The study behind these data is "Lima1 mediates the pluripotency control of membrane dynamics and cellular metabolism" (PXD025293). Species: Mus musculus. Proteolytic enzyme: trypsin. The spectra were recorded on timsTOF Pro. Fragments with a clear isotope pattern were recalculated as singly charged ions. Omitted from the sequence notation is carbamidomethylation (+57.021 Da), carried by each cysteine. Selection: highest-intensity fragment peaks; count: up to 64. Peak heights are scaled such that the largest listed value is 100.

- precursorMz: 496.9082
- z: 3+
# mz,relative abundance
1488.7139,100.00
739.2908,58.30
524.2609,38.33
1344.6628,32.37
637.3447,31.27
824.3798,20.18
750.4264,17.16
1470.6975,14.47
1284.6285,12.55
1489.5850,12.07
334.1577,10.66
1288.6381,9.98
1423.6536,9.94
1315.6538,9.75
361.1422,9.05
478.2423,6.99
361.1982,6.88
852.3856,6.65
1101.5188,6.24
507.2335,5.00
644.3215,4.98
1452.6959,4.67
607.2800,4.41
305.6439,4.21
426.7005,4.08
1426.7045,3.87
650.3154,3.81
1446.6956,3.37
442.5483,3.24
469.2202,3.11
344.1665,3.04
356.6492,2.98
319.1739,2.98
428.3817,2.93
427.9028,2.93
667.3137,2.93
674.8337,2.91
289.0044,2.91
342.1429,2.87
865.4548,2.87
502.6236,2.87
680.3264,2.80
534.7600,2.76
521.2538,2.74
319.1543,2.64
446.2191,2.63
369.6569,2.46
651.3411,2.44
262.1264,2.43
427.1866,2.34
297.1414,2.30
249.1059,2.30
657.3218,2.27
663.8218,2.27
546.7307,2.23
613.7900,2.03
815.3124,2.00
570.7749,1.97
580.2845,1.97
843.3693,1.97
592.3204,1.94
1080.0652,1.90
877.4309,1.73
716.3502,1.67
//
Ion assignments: {"precursor": 1488.7139, "b8": 739.2908, "y3": 524.2609, "y11": 1344.6628, "y4": 637.3447, "a9": 824.3798, "y5": 750.4264, "y2": 361.1982, "b9": 852.3856, "y3-NH3": 507.2335, "y10(2+)": 644.3215, "y2-NH3": 344.1665, "y4(2+)": 319.1739, "y11-H2O(2+)": 663.8218, "y12(2+)": 716.3502}
Sequences that fit:
- GSGSVVVDLLYWR plus a calcium ion in place of two protons (+37.947 Da), site not determined (90%)
Protein: Isoform B of Reticulon-4 (Rtn4, Q99P72-5) | Organism: Mus musculus | Neutral mass: 1487.703 Da